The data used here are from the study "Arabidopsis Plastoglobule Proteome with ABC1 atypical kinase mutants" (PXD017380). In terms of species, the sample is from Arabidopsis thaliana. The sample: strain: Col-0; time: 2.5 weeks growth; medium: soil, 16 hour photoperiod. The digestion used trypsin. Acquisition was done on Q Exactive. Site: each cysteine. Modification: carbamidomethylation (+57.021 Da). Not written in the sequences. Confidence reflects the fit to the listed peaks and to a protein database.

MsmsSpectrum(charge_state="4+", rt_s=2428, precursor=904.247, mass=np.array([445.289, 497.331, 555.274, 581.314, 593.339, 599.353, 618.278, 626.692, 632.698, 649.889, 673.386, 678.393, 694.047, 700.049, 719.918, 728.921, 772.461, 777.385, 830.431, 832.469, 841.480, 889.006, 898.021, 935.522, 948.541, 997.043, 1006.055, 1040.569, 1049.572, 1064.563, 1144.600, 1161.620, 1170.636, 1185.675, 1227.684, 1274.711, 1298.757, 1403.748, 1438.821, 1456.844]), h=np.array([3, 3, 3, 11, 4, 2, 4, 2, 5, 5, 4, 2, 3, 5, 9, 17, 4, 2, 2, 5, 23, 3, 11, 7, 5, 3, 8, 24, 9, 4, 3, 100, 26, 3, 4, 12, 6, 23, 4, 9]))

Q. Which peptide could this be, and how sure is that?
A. RVQIKFEQGVIGTPQLTDSIEIPEYVEVLGQK, very high, 99%

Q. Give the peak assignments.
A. 673.39 (y6), 772.46 (y7), 935.52 (y8), 1064.56 (y9), 1161.62 (y10), 581.31 (y10^2), 1274.71 (y11), 1403.75 (y12), 1185.68 (b10), 593.34 (b10^2), 1298.76 (b11), 649.89 (b11^2), 678.39 (b12^2), 1456.84 (b13), 728.92 (b13^2), 841.48 (b15^2), 898.02 (b16^2), 948.54 (b17^2), 632.70 (b17^3), 1006.06 (b18^2), 1049.57 (b19^2), 700.05 (b19^3), 1170.64 (b21^2), 1144.60 (y10-NH3), 1438.82 (b13-H2O), 719.92 (b13-H2O^2), 832.47 (b15-H2O^2), 889.01 (b16-H2O^2), 997.04 (b18-H2O^2), 1040.57 (b19-H2O^2), 618.28 (internal-PEYVE)

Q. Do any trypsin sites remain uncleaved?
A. Cleavage did not occur after R1 and K5; the total is 2.

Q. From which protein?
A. Probable plastid-lipid-associated protein 2, chloroplastic (PAP2, O49629), residues 204 to 235; it is shared, with other genes numbering 3.

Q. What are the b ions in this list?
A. b10, b11, b12, b13, b15, b16, b17, b18, b19 and b21.

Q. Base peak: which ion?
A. The ion y10 gives the peak at m/z 1161.620; it corresponds to the last 10 residues (PEYVEVLGQK), charge 1+.